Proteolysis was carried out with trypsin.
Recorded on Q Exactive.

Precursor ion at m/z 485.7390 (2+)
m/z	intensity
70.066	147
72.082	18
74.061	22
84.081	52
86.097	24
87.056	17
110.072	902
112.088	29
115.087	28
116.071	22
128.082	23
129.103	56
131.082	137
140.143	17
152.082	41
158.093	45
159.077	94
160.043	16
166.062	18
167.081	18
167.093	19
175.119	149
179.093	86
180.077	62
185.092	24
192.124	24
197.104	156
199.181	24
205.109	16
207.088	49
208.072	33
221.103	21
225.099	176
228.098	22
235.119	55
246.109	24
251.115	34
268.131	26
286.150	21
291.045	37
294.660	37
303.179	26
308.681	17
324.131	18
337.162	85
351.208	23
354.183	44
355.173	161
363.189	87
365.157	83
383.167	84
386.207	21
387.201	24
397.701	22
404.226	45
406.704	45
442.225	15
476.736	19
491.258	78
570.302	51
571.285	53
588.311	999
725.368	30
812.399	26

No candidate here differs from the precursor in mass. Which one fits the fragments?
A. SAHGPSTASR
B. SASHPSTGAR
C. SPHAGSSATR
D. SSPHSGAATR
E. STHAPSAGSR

Candidate B. The number of matched b and y ions is 6 for A, 14 for B, 3 for C, 2 for D and 3 for E.

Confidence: 0.99
Peak annotations: y6 588.311, immonium H 110.072, int(SH) 225.099, a4 355.173, int(SH-CO) 197.104, y1 175.119, immonium P 70.066, a2 131.082, b2 159.077, y7 2+ 363.189, b4 383.167, b4-H2O 365.157, y5 491.258, int(HP) 235.119, y6-NH3 571.285, y6-H2O 570.302, int(SH-H2O) 207.088, y1-NH3 158.093, y8 2+ 406.704, y4 404.226, y7-H2O 2+ 354.183, y6 2+ 294.660, y7 725.368, immonium R-NH3 112.088, y3 303.179, y8 812.399, y4-NH3 387.201, int(PS) 185.092, b3 246.109, y8-H2O 2+ 397.701, b3-H2O 228.098, immonium T 74.061, y3-NH3 286.150, p-H2O 2+ 476.736, int(PS-H2O) 167.081, y9 2+ 442.225